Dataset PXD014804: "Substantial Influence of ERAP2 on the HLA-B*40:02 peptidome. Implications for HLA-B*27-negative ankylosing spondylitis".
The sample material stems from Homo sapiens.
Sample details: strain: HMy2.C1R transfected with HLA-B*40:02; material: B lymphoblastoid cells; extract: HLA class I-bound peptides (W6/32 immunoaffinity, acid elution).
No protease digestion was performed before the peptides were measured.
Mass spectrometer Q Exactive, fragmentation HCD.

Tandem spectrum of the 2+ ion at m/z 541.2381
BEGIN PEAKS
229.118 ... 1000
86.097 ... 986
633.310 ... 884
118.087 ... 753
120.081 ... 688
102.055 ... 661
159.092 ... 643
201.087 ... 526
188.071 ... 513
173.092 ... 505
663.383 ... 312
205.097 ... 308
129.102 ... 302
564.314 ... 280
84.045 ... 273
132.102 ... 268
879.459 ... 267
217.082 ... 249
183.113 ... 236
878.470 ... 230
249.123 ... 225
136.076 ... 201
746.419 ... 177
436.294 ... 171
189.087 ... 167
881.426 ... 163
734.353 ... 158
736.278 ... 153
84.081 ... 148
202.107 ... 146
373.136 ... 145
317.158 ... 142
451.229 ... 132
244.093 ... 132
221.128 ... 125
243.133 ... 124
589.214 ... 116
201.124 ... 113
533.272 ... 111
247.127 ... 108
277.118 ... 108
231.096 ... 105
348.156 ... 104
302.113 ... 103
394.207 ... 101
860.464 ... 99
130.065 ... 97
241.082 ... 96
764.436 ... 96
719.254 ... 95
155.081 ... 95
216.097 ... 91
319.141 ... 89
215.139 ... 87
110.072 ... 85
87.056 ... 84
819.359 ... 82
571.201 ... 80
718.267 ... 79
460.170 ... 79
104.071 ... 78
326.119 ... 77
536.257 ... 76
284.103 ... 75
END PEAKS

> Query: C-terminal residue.
Valine, symbol V.

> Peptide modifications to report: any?
No modification to report.

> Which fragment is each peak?
118.087 = y1 +V, 247.127 = y2 +E, 217.082 = b2 +SE, 460.170 = b4 +NE, 589.214 = b5 +E, 736.278 = b6 +F, 229.118 = y2-H2O, 571.201 = b5-H2O, 718.267 = b6-H2O, 719.254 = b6-NH3, 189.087 = a2, 373.136 = internal ENE, 84.045 = immonium E-H2O, 87.056 = immonium N, 102.055 = immonium E, 120.081 = immonium F

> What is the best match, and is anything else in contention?
SENEEFVEV
Assignment confidence: 0.99

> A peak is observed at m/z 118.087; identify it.
m/z 118.087 is labelled y1, which refers to the last residue (V), charge 1+.

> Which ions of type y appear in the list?
y1 and y2.

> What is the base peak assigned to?
m/z: 229.118 | Ion: y2-H2O | Description: the last 2 residues (EV), charge 1+ after loss of water